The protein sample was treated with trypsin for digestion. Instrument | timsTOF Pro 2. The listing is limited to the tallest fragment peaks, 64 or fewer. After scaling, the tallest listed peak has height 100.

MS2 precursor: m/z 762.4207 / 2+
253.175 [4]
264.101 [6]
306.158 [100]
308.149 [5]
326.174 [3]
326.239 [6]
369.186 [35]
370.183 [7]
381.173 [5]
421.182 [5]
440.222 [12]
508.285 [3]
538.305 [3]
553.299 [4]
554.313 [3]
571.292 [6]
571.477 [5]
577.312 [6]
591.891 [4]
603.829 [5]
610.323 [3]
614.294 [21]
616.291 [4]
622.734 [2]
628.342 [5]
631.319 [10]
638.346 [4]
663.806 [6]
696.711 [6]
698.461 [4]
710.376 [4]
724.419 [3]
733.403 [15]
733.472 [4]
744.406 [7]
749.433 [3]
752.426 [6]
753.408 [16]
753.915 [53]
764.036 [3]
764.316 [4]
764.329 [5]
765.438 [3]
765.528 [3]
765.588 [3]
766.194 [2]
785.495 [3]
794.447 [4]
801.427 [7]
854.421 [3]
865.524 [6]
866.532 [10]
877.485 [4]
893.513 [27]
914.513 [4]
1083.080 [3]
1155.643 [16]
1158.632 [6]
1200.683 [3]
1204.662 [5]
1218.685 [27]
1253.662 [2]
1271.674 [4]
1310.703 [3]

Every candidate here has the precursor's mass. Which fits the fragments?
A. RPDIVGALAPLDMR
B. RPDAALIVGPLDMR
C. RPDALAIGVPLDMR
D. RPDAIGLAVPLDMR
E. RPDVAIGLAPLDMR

RPDAIGLAVPLDMR, option D.

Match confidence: almost certain
Assignments: 306.16 [y2] | 421.18 [y3] | 631.32 [y5] | 801.43 [y7] | 914.51 [y8] | 1155.64 [y11] | 369.19 [b3] | 440.22 [b4] | 553.30 [b5] | 610.32 [b6] | 794.45 [b8] | 893.51 [b9] | 1218.69 [b12] | 614.29 [y5-17] | 1253.66 [y12-17] | 1200.68 [b12-18] | 865.52 [a9] | 753.41 [precursor-18^2] | 753.92 [precursor-17^2]